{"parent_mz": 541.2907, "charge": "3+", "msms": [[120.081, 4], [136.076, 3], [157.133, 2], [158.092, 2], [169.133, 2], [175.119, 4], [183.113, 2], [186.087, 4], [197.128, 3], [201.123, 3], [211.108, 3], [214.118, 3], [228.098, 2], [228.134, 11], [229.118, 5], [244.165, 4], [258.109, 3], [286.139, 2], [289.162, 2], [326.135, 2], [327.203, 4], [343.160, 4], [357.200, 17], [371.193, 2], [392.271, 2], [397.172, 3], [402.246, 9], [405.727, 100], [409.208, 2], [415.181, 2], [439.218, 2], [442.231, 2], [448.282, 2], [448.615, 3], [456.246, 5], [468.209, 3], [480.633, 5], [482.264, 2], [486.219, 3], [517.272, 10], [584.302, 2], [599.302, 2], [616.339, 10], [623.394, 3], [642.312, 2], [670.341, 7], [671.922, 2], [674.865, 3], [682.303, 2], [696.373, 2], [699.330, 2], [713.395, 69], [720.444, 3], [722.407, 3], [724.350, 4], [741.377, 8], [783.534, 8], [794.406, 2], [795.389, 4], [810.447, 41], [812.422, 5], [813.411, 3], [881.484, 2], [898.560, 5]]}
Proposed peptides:
- LNVEVDAAPPVDLNR, secure, 99%
Calculated monoisotopic mass: 1620.8471 Da
Mass error: +1.9 ppm
Matched intensity: 80%
Observed mass: 1620.850 Da
Peaks accounted for: y1-17 at 158.092 | internal PV-28 at 169.133 | y1 at 175.119 | internal PV at 197.128 | internal VE-28 at 201.123 | b2-17 at 211.108 | internal NV at 214.118 | b2 at 228.134 | internal VE at 229.118 | internal DAA at 258.109 | internal VDA at 286.139 | y2 at 289.162 | b3 at 327.203 | internal NVE at 343.160 | y6^2 at 357.200 | y3 at 402.246 | y7^2 at 405.727 | internal PPVD at 409.208 | internal EVDA at 415.181 | b4-17 at 439.218 | internal NVEV at 442.231 | b4 at 456.246 | y4 at 517.272 | y5 at 616.339 | b6 at 670.341 | y6-17 at 696.373 | y6 at 713.395 | b7-17 at 724.350 | b7 at 741.377 | b8-18 at 794.406 | b8-17 at 795.389 | y7 at 810.447 | b8 at 812.422 | y8 at 881.484

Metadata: The sample is from Homo sapiens. Conditions of this sample: material: laser-microdissected glomeruli from FFPE kidney allograft biopsy. Digest: trypsin. Source instrument: Orbitrap Fusion Lumos.